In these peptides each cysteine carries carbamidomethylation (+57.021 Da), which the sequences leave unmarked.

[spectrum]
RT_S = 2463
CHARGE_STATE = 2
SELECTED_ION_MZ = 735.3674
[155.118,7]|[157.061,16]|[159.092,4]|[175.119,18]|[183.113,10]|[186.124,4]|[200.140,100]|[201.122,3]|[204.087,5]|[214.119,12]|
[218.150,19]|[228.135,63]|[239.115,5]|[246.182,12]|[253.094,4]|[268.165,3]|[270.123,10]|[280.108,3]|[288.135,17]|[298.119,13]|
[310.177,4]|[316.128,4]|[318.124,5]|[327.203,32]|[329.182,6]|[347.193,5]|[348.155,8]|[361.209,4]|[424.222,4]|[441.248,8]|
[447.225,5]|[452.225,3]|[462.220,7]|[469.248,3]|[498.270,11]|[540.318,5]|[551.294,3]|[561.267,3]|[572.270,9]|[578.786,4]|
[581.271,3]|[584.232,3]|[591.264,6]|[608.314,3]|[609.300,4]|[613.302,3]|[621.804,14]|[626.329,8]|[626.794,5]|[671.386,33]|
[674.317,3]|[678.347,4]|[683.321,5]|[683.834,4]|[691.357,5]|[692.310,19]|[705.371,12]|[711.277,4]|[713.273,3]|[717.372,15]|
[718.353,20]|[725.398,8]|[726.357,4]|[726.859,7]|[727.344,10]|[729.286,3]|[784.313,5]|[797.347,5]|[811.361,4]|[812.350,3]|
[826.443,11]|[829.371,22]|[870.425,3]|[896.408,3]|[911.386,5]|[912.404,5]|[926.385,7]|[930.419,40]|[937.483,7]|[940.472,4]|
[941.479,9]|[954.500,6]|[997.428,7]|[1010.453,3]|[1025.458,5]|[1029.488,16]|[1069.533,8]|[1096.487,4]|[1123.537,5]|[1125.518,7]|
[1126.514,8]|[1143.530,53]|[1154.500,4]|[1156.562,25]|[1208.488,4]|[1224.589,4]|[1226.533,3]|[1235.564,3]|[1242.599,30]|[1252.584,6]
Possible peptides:
* NLVNVTHTEDEAK: 0.99
Modified residues: none
Chemical formula: C61H100N18O24
Calculated monoisotopic mass: 1468.7158 Da
Precursor error: +3.0 ppm
Bond coverage: 11 of 12
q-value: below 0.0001
Source protein: Cytochrome c1, heme protein, mitochondrial (Q1HQ62)
Observed mass: 1468.720 Da
Order taken from the database: A12-K13
Ion assignments: int. VN-CO = 186.12, a2+ = 200.14, y2-NH3+ = 201.12, int. VN = 214.12, y2+ = 218.15, b2+ = 228.14, int. TH = 239.12, b3-NH3+ = 310.18, b3+ = 327.20, y3-H2O+ = 329.18, y3+ = 347.19, b4-NH3+ = 424.22, b4+ = 441.25, int. NVTH = 452.23, y4+ = 462.22, b5+ = 540.32, y10++ = 572.27, y5+ = 591.26, y11++ = 621.80, b11++ = 626.79, y12++ = 678.35, y6+ = 692.31, prec-H2O++ = 726.36, prec-NH3++ = 726.86, y7-H2O+ = 811.36, y7-NH3+ = 812.35, y7+ = 829.37, y8-H2O+ = 912.40, y8+ = 930.42, y9+ = 1029.49, b10+ = 1123.54, y10-H2O+ = 1125.52, y10-NH3+ = 1126.51, y10+ = 1143.53, y11-H2O+ = 1224.59, b11-NH3+ = 1235.56, y11+ = 1242.60, b11+ = 1252.58
Further peaks fit a co-eluting peptide: EWSDQTVQHDVK (2+, m/z 736.35): y2+ = 246.18, b2+ = 316.13, y3+ = 361.21, y4+ = 498.27, y5+ = 626.33, y6+ = 725.40, y7+ = 826.44, y8+ = 954.50, y9+ = 1069.53, y10+ = 1156.56

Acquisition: Sampled organism(s): Bombyx mori. Recorded for this sample: material: whole animal; time: pupa, day 3 post-pupation; stage: pupa. The proteins had been digested by trypsin. Spectra were recorded on Orbitrap Exploris 480 using HCD fragmentation.